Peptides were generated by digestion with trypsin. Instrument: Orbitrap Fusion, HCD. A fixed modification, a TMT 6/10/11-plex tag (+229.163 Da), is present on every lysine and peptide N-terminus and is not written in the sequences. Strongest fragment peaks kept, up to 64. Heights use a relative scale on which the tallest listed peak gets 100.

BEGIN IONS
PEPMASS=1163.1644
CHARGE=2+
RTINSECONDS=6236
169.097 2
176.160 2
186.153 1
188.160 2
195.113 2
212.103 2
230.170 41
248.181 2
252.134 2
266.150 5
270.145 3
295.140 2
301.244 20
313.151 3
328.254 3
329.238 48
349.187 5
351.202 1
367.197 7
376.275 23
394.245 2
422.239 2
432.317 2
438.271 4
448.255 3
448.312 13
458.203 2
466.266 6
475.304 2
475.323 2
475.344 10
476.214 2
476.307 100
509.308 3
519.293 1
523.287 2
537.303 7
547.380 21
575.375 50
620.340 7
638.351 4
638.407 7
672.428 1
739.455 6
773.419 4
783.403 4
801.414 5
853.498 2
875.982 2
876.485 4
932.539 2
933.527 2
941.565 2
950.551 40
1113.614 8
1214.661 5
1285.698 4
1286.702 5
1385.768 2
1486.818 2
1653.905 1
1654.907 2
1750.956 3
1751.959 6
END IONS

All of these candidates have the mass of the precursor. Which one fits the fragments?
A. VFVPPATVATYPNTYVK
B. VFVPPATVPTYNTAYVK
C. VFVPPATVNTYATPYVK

Option A.

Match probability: 0.99
Peak identities: y1 (376.275); y2 (475.344); y3 (638.407); y4 (739.455); y5 (853.498); y6 (950.551); y7 (1113.614); y8 (1214.661); y9 (1285.698); y13 (1653.905); y14 (1750.956); y14++ (875.982); b1 (329.238); b2 (476.307); b3 (575.375); b4 (672.428); b7 (941.565); y6-H2O (932.539); y6-NH3 (933.527); a1 (301.244); a2 (448.312); a3 (547.380); PA internal (169.097); PP internal (195.113); PN internal (212.103); PAT-H2O internal (252.134); PPA internal (266.150); PAT internal (270.145); PNT-H2O internal (295.140); PNT internal (313.151); PPAT internal (367.197); PPATV internal (466.266); TYPN internal (476.214); PPATVA internal (537.303); tag ion (230.170); y14++ isotope (876.485); y9 isotope (1286.702); y13 isotope (1654.907); y14 isotope (1751.959)